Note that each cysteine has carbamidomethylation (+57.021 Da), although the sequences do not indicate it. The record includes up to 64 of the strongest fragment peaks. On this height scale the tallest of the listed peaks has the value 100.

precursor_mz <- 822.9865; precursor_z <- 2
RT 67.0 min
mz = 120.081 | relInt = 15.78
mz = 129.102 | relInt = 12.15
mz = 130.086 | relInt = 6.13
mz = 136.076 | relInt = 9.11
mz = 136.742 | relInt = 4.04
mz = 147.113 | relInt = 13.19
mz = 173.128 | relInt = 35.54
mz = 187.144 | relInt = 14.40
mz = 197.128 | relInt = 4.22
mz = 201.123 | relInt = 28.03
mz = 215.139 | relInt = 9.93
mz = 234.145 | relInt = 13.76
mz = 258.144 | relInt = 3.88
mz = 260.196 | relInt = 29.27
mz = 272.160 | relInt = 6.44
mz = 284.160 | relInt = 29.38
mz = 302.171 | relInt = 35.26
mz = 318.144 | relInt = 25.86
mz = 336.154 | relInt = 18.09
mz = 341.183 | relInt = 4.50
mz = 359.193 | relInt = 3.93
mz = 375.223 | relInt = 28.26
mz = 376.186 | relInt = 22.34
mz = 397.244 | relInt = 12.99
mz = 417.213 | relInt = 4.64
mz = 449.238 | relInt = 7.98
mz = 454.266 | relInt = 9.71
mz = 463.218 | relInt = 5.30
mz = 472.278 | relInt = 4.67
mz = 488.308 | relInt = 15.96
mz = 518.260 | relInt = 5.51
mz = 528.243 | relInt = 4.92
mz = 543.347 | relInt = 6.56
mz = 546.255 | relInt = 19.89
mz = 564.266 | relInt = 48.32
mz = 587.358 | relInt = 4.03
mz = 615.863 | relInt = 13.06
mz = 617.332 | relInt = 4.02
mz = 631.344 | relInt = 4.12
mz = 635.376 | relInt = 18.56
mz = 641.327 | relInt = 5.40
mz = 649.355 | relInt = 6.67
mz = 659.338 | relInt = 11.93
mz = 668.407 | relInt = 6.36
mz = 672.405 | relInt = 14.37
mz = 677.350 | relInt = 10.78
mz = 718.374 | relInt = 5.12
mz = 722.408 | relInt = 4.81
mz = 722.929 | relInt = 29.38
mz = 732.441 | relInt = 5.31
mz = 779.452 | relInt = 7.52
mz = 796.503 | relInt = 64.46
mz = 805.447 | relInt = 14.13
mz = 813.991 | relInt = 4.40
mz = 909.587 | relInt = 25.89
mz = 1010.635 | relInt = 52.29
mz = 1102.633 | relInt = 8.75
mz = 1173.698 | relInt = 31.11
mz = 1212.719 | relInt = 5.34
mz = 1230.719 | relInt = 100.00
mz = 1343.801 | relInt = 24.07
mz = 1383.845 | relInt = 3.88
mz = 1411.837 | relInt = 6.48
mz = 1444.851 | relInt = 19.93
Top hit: SITLGYTLPRPLVSK
Chance of being right: 0.99
Modifications: none | Elemental formula: C76H129N19O21 | Intensity explained: 64% | Cleavages seen: 10 of 14 | Protein's organism: Segatella baroniae | Measured neutral mass: 1643.958 Da
Peak annotations:
m/z 147.113: y1
m/z 234.145: y2
m/z 543.347: y5
m/z 796.503: y7
m/z 909.587: y8
m/z 1010.635: y9
m/z 1173.698: y10
m/z 587.358: y10(2+)
m/z 1230.719: y11
m/z 615.863: y11(2+)
m/z 1343.801: y12
m/z 672.405: y12(2+)
m/z 1444.851: y13
m/z 722.929: y13(2+)
m/z 201.123: b2
m/z 302.171: b3
m/z 472.278: b5
m/z 1102.633: b10
m/z 1411.837: b13
m/z 129.102: y1-H2O
m/z 130.086: y1-NH3
m/z 1212.719: y11-H2O
m/z 284.160: b3-H2O
m/z 397.244: b4-H2O
m/z 454.266: b5-H2O
m/z 617.332: b6-H2O
m/z 718.374: b7-H2O
m/z 173.128: a2
m/z 187.144: internal IT-CO
m/z 197.128: internal IT-H2O
m/z 215.139: internal IT
m/z 272.160: internal TLG
m/z 136.076: immonium Y

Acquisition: Sample from Segatella baroniae B14. Sample conditions: strain: B14; material: cells; medium: M2-B. enzyme=trypsin. Fragmentation was carried out by HCD, with Q Exactive HF as the instrument.